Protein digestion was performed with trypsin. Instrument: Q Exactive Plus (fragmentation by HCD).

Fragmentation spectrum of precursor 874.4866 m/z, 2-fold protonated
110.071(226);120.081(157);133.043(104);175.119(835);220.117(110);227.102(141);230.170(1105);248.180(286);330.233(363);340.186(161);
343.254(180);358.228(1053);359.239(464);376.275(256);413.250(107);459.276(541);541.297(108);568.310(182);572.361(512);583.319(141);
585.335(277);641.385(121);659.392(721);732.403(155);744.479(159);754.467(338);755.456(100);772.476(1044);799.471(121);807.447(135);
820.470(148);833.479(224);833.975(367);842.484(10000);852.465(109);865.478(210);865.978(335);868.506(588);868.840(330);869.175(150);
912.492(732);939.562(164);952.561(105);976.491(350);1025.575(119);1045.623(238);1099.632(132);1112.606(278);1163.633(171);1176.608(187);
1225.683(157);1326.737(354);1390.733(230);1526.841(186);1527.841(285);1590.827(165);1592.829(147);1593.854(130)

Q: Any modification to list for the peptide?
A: Yes, the peptide bears a TMT 6/10/11-plex tag on the N-terminus and oxidation on M7.

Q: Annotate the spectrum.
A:
mz,ion
842.484,prec-CH4SO^2+
230.170,cleaved tag
358.228,b1
772.476,b5
175.119,y1
912.492,y8-CH4SO
659.392,b4
459.276,b2
572.361,b3
359.239,y3
330.233,a1
1326.737,y12-CH4SO
976.491,y8
754.467,b5-H2O
865.978,prec-NH3^2+
1112.606,y10-CH4SO
585.335,y5
1390.733,y12
865.478,prec-H2O^2+
1176.608,y10
568.310,y5-NH3
1163.633,b8
340.186,int. PEL
744.479,a5
120.081,immonium F
732.403,y6
1099.632,b8-CH4SO
641.385,b4-H2O
1025.575,y9-CH4SO
952.561,b7-CH4SO
755.456,b5-NH3

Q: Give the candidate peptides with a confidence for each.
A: (tmt)-QTLSLPM(ox)FPELAR
Posterior probability: 99%
Runners-up: none

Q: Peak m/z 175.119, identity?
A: The peak at m/z 175.119 is the ion y1, which here means the last residue (R), charge 1+.

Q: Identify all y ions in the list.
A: y1, y3, y5, y6, y8, y10 and y12.

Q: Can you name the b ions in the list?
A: b1, b2, b3, b4, b5 and b8.